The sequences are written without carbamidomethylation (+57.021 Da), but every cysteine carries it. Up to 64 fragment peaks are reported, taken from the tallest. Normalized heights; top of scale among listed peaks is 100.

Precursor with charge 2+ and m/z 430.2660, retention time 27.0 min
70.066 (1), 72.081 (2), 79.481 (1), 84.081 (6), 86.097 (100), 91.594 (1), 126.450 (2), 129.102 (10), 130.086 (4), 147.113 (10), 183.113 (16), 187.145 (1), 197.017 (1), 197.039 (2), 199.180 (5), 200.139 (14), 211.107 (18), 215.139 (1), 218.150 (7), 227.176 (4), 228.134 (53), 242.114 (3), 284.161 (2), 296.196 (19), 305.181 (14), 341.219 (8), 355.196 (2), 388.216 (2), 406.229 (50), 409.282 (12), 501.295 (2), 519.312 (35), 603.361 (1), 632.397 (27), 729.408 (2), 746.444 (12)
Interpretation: LNIITSAK
Conf.: 99%
Theoretical neutral mass: 858.5175 Da
Precursor error: -0.0 ppm
Source protein: Uncharacterized protein (SMACR_07351, A0A8S8ZNR5)
Taxon: Sordaria macrospora
Residues whose order the peaks leave open: none
Fragment annotation:
70.066 1 ?
72.081 2 ?
79.481 1 ?
84.081 6 immonium K-NH3
86.097 100 immonium L/I
91.594 1 ?
126.450 2 ?
129.102 10 y1-H2O
130.086 4 y1-NH3
147.113 10 y1
183.113 16 ?
187.145 1 internal IT-CO
197.017 1 ?
197.039 2 ?
199.180 5 internal II-CO
200.139 14 a2
211.107 18 b2-NH3
215.139 1 internal IT
218.150 7 y2
227.176 4 internal II
228.134 53 b2
242.114 3 ?
284.161 2 ?
296.196 19 ?
305.181 14 y3
341.219 8 b3
355.196 2 ?
388.216 2 y4-H2O
406.229 50 y4
409.282 12 ?
501.295 2 ?
519.312 35 y5
603.361 1 ?
632.397 27 y6
729.408 2 y7-NH3
746.444 12 y7

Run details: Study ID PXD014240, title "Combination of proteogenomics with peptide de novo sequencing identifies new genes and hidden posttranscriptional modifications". The sample under study is from Sordaria macrospora. Protein digestion was performed with trypsin.